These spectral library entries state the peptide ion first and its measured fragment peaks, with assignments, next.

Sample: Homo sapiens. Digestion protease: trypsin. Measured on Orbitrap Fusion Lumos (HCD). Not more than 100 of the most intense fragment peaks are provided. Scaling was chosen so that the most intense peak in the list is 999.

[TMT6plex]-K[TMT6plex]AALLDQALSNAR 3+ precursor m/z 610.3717
(110.071,23)
(136.075,29)
(158.092,30) <y1-NH3>
(175.118,100) <y1>
(175.155,17)
(178.318,72)
(178.338,67)
(215.139,19)
(217.081,32)
(229.129,23) <y2-NH3>
(230.170,173) <whole tag>
(243.133,30)
(246.156,18) <y2>
(248.181,22)
(280.220,35)
(294.217,46) <b1^2+>
(312.155,17)
(315.131,16) <internal DQA>
(315.259,28)
(315.738,49)
(329.736,83) <b2^2+>
(343.173,18) <y3-NH3>
(343.255,55)
(351.258,116)
(364.754,16)
(365.255,304) <b3^2+>
(376.276,85)
(407.800,129)
(421.300,26)
(421.797,275) <b4^2+>
(432.312,18)
(433.298,86)
(447.231,94) <y4>
(447.310,29)
(464.343,51)
(471.353,20)
(478.340,139) <b5^2+>
(490.637,19)
(499.861,21)
(521.293,18)
(525.357,18)
(535.349,22)
(535.853,476) <b6^2+>
(543.363,24)
(544.367,64)
(546.383,50)
(560.315,70) <y5>
(560.402,22)
(578.398,999)
(585.884,53)
(587.427,15) <b1>
(599.883,235) <b7^2+>
(602.885,39)
(604.368,66) <precursor-H2O^3+>
(604.700,104) <precursor-NH3^3+>
(621.409,15)
(626.891,17) <b8-NH3^2+>
(631.353,97) <y6>
(631.439,32)
(635.401,232) <b8^2+>
(647.430,57)
(648.435,60)
(658.469,22) <b2>
(660.399,19)
(691.943,53) <b9^2+>
(726.450,33) <b10-H2O^2+>
(729.503,30) <b3>
(735.454,27) <b10^2+>
(741.410,20)
(742.389,68) <y7-NH3>
(759.411,251) <y7>
(761.511,30)
(800.480,35)
(813.538,53)
(827.994,29) <b12^2+>
(828.983,16)
(835.988,28)
(836.492,168)
(836.993,259)
(837.496,316)
(842.588,42) <b4>
(874.440,196) <y8>
(877.534,17)
(890.556,19)
(914.571,17)
(915.580,32)
(926.620,21)
(987.522,132) <y9>
(998.671,39)
(999.663,44)
(1000.674,61)
(1062.653,25)
(1063.664,33)
(1070.696,35) <b6>
(1100.608,61) <y10>
(1171.641,45) <y11>
(1242.685,49) <y12>
(1243.713,16)
(1516.822,21)
(1518.888,21)
Conf.: 99%